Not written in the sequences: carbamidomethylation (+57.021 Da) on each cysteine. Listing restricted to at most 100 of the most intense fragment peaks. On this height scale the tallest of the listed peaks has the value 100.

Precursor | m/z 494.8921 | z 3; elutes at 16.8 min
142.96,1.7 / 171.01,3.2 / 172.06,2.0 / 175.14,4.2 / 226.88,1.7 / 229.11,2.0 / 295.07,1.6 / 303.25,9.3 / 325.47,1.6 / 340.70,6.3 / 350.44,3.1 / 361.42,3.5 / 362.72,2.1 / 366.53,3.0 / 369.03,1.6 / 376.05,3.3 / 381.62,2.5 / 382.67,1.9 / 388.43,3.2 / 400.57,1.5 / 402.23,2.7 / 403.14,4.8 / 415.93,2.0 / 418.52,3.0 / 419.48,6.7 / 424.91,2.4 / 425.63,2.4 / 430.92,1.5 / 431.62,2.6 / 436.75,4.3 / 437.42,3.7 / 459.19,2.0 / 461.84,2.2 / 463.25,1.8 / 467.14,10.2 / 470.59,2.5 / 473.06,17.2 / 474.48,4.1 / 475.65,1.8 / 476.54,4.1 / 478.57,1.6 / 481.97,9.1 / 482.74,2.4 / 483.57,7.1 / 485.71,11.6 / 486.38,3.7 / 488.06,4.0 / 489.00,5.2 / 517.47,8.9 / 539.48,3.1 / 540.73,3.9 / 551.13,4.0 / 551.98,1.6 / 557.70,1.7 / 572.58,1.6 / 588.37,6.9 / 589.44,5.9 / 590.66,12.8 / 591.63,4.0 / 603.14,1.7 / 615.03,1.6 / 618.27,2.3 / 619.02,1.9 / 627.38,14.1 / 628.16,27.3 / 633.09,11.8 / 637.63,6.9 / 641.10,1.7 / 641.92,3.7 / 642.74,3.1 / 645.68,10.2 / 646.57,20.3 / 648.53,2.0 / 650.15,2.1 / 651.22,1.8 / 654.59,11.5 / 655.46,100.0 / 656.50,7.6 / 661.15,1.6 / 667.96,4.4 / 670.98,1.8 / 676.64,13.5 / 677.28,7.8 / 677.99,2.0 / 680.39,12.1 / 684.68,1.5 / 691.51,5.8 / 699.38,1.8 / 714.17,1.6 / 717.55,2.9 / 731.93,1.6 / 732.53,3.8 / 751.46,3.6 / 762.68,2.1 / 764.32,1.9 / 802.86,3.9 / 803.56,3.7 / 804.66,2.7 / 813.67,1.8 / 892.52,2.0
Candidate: AASNCEVAYENVR
Est. probability: 90%
Alternatives: none close
Chemical formula: C60H95N19O23S
Error: -1.6 ppm
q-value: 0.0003
Source protein: Acyl-CoA dehydrogenase (acdA_1, A0A136WBL6)
Protein positions: 206-218
Precursor neutral mass: 1481.654 Da
Order taken from the database: A1-S3, N4-E6, E10-V12
Fragment ions: {"627.38": "y10++", "680.39": "y5", "633.09": "b6", "654.59": "b12++", "645.68": "b12-H2O++", "517.47": "y4", "175.14": "y1", "751.46": "y6"}

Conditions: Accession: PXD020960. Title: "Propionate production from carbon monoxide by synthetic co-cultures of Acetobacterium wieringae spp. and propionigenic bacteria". The study covers Acetobacterium wieringae and Anaerotignum neopropionicum DSM 3847. Sample details: strain: Acetobacterium wieringae strain JM + Anaerotignum neopropionicum DSM 3847; material: cell pellet; treatment: carbon monoxide with 20 mM acetate; medium: basal medium with 1 mM formate, 0.1 g/L yeast extract, 20 mM acetate, CO/N2/CO2 (50:30:20) headspace; time: day 4; extract: SDS lysate, in-gel trypsin digest; fraction: gel slice 1. Enzyme used for proteolysis: trypsin. Instrument: LTQ Orbitrap, CID. Fragment masses are of low resolution, good to about 0.5 m/z.